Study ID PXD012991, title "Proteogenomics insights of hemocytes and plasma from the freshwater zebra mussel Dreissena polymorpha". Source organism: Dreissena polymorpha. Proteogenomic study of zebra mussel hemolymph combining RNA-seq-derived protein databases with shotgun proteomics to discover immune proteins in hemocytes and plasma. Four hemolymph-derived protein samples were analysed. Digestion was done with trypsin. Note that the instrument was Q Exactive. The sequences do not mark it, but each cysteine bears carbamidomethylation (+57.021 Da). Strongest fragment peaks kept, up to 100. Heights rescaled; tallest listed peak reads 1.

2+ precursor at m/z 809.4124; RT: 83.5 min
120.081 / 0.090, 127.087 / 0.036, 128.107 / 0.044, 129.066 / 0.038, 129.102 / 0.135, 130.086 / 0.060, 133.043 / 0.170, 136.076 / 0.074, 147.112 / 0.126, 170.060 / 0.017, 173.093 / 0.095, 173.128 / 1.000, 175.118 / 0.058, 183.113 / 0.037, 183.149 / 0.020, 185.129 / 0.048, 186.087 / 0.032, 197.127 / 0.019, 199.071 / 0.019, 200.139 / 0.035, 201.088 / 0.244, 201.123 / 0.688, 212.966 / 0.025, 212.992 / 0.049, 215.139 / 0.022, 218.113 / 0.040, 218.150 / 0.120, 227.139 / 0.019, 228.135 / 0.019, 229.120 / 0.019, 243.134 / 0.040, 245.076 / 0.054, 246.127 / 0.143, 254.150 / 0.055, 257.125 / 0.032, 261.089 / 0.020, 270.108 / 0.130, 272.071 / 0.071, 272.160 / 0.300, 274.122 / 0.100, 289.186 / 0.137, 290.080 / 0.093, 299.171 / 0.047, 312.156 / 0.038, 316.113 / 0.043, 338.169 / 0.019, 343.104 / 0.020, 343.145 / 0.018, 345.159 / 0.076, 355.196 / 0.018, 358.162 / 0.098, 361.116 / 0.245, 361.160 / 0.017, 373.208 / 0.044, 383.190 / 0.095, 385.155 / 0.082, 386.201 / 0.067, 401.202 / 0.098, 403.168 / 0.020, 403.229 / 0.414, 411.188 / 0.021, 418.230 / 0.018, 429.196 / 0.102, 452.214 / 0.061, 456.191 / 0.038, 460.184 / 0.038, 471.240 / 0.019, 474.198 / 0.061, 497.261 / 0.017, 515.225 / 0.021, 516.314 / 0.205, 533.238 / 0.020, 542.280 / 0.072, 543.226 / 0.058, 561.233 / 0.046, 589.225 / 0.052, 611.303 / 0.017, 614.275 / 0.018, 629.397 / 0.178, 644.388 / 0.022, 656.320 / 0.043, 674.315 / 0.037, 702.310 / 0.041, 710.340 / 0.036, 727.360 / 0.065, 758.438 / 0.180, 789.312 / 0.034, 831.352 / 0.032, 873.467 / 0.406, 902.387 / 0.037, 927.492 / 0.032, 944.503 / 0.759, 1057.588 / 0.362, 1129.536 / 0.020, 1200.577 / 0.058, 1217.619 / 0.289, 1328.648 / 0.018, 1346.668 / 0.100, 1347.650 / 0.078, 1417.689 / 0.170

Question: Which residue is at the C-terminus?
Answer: Lysine, written K.

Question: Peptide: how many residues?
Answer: Residues: 15.

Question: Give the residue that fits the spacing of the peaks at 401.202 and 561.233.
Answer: They sit 160.031 apart, and that matches cysteine (C) with carbamidomethylation (residue mass 160.031).

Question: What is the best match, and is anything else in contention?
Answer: SIAECLADELINAAK
Estimated confidence: 99%

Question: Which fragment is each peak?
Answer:
129.102 y1-18
130.086 y1-17
133.043 C(cam) immonium
147.112 y1
173.093 int AE-28
173.128 a2
183.113 b2-18
185.129 int IA
186.087 int NA
200.139 y2-18
201.088 int AE
201.123 b2
215.139 int EL-28
218.150 y2
228.135 int IN
243.134 int EL
245.076 int DE
246.127 int CL-28
254.150 b3-18
257.125 int NAA
272.071 int EC-18
272.160 b3
274.122 int CL
289.186 y3
290.080 int EC
299.171 int INA
316.113 int ADE
343.104 int AEC-18
345.159 int CLA
358.162 int DEL
361.116 int AEC
373.208 a4
383.190 b4-18
386.201 y4-17
401.202 b4
403.229 y4
429.196 int LADE
460.184 int CLAD
471.240 int DELI
474.198 int IAEC
516.314 y5
533.238 a5
543.226 b5-18
561.233 b5
629.397 y6
674.315 b6
758.438 y7
873.467 y8
944.503 y9
1057.588 y10
1217.619 y11
1328.648 y12-18
1346.668 y12
1417.689 y13

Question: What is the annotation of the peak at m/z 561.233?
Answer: At m/z 561.233: b5, corresponding to the first 5 residues (SIAEC), charge 1+.

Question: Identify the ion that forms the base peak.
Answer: Identity of m/z 173.128: a2 - the first 2 residues (SI), charge 1+, minus CO.

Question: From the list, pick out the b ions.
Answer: b2, b3, b4, b5 and b6.